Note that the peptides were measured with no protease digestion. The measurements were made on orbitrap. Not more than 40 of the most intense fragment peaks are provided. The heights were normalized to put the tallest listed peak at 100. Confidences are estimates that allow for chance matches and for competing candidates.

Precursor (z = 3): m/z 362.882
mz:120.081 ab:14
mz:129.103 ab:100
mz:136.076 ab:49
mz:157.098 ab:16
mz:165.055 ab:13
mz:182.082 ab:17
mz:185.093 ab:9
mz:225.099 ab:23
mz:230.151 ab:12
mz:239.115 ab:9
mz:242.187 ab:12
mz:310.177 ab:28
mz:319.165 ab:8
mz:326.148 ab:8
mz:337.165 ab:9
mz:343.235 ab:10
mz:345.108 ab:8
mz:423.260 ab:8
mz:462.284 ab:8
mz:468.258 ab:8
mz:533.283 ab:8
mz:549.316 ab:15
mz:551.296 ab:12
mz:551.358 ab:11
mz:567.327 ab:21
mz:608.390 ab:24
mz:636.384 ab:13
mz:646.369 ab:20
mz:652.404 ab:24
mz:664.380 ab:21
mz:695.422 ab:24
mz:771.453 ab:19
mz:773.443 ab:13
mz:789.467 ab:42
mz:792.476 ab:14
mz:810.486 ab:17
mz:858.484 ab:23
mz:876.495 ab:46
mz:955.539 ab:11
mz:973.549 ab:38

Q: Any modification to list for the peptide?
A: No, none to report.

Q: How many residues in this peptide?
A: Residues: 9.

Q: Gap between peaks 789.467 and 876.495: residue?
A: The observed gap, 87.028, agrees with the residue mass of serine (S), 87.032.

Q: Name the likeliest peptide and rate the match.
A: LPSHTKIKY 0.99

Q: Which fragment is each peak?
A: 136.076 imm Y | 157.098 internal PS-CO | 182.082 y1 | 185.093 internal PS | 225.099 internal SH | 230.151 internal TK | 239.115 internal HT | 242.187 internal KI | 310.177 y2 | 326.148 internal SHT | 343.235 internal TKI | 423.260 y3 | 551.296 internal PSHTK | 551.358 y4 | 636.384 a6 | 646.369 b6-H2O | 652.404 y5 | 664.380 b6 | 771.453 y6-H2O | 789.467 y6 | 858.484 y7-H2O | 876.495 y7 | 955.539 y8-H2O | 973.549 y8

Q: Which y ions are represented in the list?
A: y1, y2, y3, y4, y5, y6, y7 and y8.